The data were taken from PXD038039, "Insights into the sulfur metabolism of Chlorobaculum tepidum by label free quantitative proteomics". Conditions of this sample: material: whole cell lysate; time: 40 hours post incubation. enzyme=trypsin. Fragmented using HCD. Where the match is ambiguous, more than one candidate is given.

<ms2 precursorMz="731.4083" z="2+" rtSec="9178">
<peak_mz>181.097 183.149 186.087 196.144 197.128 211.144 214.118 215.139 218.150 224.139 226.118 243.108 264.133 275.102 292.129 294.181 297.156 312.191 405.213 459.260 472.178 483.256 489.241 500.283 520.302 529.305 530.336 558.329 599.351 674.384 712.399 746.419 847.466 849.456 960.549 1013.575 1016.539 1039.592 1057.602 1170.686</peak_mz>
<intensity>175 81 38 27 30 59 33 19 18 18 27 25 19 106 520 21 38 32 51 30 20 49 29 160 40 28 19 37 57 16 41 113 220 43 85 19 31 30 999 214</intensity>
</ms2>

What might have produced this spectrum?
YQLPLTFVPVER
Estimated confidence: near certain, 99%

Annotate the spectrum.
183.15 = int(LP-CO) | 197.13 = int(VP) | 211.14 = int(LP) | 215.14 = int(LT) | 264.13 = a2 | 275.10 = b2-NH3 | 292.13 = b2 | 294.18 = int(PLT-H2O) | 312.19 = int(PLT) | 405.21 = b3 | 459.26 = int(PLTF) | 483.26 = y4-NH3 | 500.28 = y4 | 520.30 = y9-H2O++ | 529.31 = y9++ | 558.33 = int(PLTFV) | 599.35 = y5 | 746.42 = y6 | 847.47 = y7 | 960.55 = y8 | 1039.59 = y9-H2O | 1057.60 = y9 | 1170.69 = y10

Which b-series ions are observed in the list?
b2 and b3.

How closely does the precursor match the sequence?
The computed m/z is 731.4087; the error is therefore -0.5 ppm.

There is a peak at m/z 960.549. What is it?
The peak at m/z 960.549 is assigned to y8, which represents the last 8 residues (LTFVPVER), charge 1+.

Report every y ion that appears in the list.
y4, y5, y6, y7, y8, y9 and y10.